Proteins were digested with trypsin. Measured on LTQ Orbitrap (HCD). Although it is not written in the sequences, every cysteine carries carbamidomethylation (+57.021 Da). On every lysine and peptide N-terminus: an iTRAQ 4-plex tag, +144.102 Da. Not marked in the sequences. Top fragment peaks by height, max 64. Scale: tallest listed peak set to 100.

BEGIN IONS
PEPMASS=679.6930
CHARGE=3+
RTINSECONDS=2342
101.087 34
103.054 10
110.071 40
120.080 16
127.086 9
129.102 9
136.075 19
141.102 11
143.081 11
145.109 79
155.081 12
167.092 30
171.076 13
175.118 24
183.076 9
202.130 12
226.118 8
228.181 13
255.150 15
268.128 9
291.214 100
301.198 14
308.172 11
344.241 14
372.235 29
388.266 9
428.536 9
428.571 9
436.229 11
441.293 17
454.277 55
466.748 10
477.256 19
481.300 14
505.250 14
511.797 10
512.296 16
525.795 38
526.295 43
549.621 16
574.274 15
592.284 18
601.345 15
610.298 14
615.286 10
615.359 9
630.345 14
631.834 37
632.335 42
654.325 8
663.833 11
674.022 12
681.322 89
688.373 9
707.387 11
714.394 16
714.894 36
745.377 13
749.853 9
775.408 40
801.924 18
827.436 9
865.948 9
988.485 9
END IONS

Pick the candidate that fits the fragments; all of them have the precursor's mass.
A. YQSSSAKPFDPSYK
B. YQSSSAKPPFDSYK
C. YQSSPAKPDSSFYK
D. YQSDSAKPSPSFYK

C; YQSSPAKPDSSFYK. Per candidate, the matched b and y ions number 6 for A, 6 for B, 12 for C and 6 for D.

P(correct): 99%
Marked peaks: immonium F (120.080), immonium Y (136.075), cleaved tag (145.109), y1 (291.214), b1 (308.172), b2 (436.229), internal PAK (441.293), y2 (454.277), b3-18 (505.250), b7^2 (525.795), b7^2 M+1 (526.295), b4-18 (592.284), y3 (601.345), b4 (610.298), y8^2 (630.345), b9^2 (631.834), b9^2 M+1 (632.335), precursor-17^3 (674.022), y4 (688.373), y10^2 (714.394), y5 (775.408)